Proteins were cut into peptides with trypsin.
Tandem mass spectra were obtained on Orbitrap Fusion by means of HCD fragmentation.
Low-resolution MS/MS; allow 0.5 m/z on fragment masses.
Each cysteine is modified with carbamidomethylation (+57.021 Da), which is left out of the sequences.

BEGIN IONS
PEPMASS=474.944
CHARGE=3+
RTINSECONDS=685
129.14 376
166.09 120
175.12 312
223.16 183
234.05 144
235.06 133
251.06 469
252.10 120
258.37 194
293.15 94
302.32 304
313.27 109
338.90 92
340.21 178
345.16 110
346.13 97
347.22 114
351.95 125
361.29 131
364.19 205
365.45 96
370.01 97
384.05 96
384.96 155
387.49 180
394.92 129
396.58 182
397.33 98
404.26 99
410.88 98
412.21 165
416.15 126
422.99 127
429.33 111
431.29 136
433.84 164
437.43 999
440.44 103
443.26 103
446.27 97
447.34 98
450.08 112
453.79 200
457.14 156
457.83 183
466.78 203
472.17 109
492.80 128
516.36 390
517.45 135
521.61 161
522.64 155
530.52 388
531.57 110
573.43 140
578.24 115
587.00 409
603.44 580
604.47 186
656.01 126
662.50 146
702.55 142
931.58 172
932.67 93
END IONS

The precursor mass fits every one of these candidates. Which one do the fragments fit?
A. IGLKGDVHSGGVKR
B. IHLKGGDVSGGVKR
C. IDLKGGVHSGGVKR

Which one? B, IHLKGGDVSGGVKR. Matched ions (b and y): 10 for A, 17 for B and 8 for C.

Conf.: 99%
Ions assigned: 175.12 -> y1 | 223.16 -> a2 | 251.06 -> b2 | 302.32 -> y6^2+ | 351.95 -> y7^2+ | 361.29 -> b7^2+ | 364.19 -> b3 | 410.88 -> b8^2+ | 437.43 -> y13^3+ or y9^2+ | 516.36 -> y5 | 517.45 -> y5 iso1 | 530.52 -> y11^2+ | 587.00 -> y12^2+ | 603.44 -> y6 | 604.47 -> y6 iso1 | 702.55 -> y7 | 931.58 -> y10 | 932.67 -> y10 iso1